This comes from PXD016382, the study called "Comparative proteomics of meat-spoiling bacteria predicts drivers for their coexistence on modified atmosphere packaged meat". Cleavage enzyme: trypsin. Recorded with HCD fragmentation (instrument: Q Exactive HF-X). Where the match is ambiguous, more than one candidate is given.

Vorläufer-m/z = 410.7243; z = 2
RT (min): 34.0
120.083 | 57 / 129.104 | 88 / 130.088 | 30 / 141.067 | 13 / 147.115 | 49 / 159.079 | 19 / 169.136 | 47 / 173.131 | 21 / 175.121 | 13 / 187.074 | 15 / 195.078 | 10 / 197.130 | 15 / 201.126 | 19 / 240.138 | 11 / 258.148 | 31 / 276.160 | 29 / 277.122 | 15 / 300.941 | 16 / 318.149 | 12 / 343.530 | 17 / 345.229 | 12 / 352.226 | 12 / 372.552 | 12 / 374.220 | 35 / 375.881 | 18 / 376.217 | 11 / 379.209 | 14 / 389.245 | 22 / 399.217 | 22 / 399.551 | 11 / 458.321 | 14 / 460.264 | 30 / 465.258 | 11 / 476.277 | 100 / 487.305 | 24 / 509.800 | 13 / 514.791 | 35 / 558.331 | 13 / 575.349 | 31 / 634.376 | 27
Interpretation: GEFLAQR, 95%
PTMs: none
Share of listed intensity explained: 19%
Cleavages seen: 4 of 6
Measured neutral mass: 819.434 Da
Order not shown by the fragments: G1-E2, A5-Q6
Identified fragments: imm F at 120.083, y3 at 374.220, y5 at 634.376, y4 at 487.305, a2 at 159.079, b2 at 187.074, y1 at 175.121